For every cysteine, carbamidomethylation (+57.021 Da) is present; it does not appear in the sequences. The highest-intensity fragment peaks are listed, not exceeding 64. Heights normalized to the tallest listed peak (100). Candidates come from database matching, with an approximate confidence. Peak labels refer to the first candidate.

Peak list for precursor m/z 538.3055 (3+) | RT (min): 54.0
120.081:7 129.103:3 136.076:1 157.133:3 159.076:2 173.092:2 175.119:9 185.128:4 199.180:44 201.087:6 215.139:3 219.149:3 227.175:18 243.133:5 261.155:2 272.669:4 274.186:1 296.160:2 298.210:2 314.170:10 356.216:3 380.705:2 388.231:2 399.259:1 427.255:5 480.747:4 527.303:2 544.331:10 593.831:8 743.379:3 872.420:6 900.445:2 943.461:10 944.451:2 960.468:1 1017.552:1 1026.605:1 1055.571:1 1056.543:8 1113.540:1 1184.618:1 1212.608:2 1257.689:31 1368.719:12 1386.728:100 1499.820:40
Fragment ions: 175.119 y1 +R | 274.186 y2 +V | 388.231 y3 +N | 544.331 y4 +R | 272.669 y4(2+) | 380.705 y6(2+) +TD | 480.747 y8(2+) +AE | 593.831 y10(2+) +IL | 1257.689 y11 +A | 1386.728 y12 +E | 1499.820 y13 +L | 227.175 b2 +IL | 356.216 b3 +E | 427.255 b4 +A | 527.303 y4-NH3 | 743.379 y6-NH3 | 872.420 y7-NH3 | 943.461 y8-NH3 | 1055.571 y9-H2O | 1056.543 y9-NH3 | 1368.719 y12-H2O | 199.180 a2 | 399.259 a4 | 157.133 AI-CO internal | 173.092 EA-CO internal | 185.128 AI internal | 201.087 EA internal | 215.139 LE-CO internal | 243.133 LE internal | 296.160 LEA-H2O internal | 298.210 AIL internal | 314.170 LEA internal
Peptide call: ILEAILAETDRNVR, almost certain, 99%
Precursor mass error: +0.2 ppm; Matched intensity: 92%; Bonds covered: 10 of 13; Residues whose order the peaks leave open: A7-E8, T9-D10

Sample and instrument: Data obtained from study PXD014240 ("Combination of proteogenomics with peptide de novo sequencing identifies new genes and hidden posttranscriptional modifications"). The sample comes from Sordaria macrospora. Recorded for this sample: strain: R19027 (wild type); genotype: wild type; genome: PRJNA391581; material: mycelium; time: 7 days; medium: BMM liquid medium; method: trypsin digestion, pH 8. Peptides were generated by digestion with trypsin.